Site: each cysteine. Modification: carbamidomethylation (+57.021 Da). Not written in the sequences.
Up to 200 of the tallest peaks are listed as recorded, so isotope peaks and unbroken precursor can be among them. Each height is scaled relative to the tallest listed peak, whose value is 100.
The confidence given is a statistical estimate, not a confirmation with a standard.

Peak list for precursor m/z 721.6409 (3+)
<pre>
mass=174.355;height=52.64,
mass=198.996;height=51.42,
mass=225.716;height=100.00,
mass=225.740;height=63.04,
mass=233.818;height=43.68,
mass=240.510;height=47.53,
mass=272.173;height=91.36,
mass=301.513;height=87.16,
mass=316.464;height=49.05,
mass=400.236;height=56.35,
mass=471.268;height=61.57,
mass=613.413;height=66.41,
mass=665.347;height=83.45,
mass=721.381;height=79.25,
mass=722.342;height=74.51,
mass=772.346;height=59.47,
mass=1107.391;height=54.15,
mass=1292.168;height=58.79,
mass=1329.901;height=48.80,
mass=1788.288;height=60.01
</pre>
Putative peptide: AGRVDTDGYCENCGHAQPR [probable]
Molecular formula: C85H131N31O32S2 | Explained intensity: 27% | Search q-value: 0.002 | Protein match: Protein phosphatase 2C domain-containing protein (OGH68_12160, A0ABY6I5A5) | Protein positions: 220-238 | Taxon: Streptomyces peucetius | Order not shown by the fragments: A1-G8, Y9-C13, G14-H15, P18-R19
Marked peaks:
  272.173 y2
  400.236 y3
  471.268 y4
  665.347 y6
  772.346 b8

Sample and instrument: The sample was taken from Streptomyces peucetius subsp. caesius. Proteolytic enzyme: trypsin. Instrument = Q Exactive HF; fragmentation = HCD.